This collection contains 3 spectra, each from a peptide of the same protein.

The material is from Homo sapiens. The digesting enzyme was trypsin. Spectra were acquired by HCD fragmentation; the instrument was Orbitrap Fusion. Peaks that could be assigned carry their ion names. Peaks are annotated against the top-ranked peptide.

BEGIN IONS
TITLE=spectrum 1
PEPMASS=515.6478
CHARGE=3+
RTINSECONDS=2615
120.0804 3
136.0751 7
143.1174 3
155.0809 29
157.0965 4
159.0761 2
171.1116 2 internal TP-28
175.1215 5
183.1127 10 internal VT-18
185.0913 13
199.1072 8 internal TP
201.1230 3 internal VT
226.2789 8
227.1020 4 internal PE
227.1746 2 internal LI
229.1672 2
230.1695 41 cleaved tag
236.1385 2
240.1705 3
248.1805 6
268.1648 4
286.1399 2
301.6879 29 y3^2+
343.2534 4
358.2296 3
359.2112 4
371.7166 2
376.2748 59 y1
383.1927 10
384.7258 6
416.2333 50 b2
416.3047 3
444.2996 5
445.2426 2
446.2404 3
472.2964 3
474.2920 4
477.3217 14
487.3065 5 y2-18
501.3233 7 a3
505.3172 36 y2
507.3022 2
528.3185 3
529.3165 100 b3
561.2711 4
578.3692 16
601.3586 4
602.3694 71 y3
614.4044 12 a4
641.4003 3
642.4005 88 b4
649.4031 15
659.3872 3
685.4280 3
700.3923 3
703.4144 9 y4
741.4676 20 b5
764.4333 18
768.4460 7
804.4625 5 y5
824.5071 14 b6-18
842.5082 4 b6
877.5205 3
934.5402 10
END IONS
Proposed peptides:
1) [TMT6plex]-ADLIVTTPEK[TMT6plex] 0.99

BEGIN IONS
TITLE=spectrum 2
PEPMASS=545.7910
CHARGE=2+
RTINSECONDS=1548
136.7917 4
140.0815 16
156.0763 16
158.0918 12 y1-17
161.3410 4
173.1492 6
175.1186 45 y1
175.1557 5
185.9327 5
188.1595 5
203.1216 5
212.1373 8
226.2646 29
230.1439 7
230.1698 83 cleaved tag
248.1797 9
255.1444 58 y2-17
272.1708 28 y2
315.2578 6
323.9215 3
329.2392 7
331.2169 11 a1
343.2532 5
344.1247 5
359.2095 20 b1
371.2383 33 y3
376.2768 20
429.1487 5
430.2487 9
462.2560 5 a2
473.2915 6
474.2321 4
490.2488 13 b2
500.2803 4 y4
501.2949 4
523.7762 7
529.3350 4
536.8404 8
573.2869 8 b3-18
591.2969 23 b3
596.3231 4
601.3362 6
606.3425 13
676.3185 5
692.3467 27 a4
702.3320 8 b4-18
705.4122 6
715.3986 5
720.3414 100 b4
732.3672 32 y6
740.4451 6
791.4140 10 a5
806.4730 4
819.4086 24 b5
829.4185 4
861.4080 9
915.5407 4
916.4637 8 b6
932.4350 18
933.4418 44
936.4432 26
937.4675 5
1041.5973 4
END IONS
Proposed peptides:
1) [TMT6plex]-EMTEVPR 0.99

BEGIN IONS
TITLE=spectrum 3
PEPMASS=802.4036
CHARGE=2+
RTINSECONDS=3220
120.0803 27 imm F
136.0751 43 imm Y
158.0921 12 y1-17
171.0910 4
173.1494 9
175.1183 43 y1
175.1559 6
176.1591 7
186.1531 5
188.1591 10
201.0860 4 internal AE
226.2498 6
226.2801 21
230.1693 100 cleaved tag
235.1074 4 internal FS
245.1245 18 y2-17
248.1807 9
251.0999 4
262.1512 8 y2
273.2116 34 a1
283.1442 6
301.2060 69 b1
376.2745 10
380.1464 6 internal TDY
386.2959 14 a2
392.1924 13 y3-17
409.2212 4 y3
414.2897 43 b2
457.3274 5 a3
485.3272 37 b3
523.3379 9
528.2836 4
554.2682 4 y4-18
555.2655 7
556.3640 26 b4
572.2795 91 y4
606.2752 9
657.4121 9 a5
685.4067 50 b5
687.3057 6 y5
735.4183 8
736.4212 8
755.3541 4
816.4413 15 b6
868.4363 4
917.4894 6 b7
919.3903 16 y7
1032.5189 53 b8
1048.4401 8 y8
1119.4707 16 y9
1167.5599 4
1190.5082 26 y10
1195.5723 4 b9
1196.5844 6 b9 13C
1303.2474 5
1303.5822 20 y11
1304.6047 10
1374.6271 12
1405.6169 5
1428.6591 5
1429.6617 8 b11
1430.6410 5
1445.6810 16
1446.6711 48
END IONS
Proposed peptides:
1) [TMT6plex]-ALAAEMTDYFSR 0.99

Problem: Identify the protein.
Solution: Activating signal cointegrator 1 complex subunit 3 (ASCC3, Q8N3C0).